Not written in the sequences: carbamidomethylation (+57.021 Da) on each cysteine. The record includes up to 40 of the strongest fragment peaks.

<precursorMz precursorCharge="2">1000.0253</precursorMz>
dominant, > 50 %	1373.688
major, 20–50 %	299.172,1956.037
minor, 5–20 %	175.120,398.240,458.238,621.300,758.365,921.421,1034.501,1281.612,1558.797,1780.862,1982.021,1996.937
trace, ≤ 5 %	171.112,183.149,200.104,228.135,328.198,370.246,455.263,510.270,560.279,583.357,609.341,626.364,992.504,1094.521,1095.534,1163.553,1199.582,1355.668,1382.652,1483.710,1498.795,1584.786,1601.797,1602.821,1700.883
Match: VAQVGK(carb)PLELYHYPADR [0.90]
Theoretical neutral mass: 1998.0323 Da | Mass error: +1.9 ppm | Intensity explained: 68% | Backbone bonds with an ion: 12 of 16 | Measured neutral mass: 1998.036 Da | Stretches of unproven order: V1-A2, P7-L8, P14-D16
Assignments:
171.112: b2
175.120: y1
200.104: AQ internal
228.135: QV internal
299.172: b3
328.198: VGK(carb) internal
370.246: a4
398.240: b4
455.263: b5
458.238: y4
609.341: b6-NH3
621.300: y5
626.364: b6
758.365: y6
921.421: y7
1034.501: y8
1163.553: y9
1355.668: y11-H2O
1373.688: y11
1584.786: y13-NH3
1601.797: y13
1700.883: y14

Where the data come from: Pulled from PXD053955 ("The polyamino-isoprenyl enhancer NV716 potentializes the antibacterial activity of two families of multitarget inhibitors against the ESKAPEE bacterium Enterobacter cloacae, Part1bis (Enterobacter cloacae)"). The analysed material came from Enterobacter cloacae. Experimental condition: strain: ATCC 23355; material: cell lysate; extract: streptavidin enrichment of click-labelled proteins. Peptides were produced with trypsin as the protease. Instrument used: Q Exactive Plus. Fragment peaks have been charge-reduced to 1+ wherever their charge could be determined.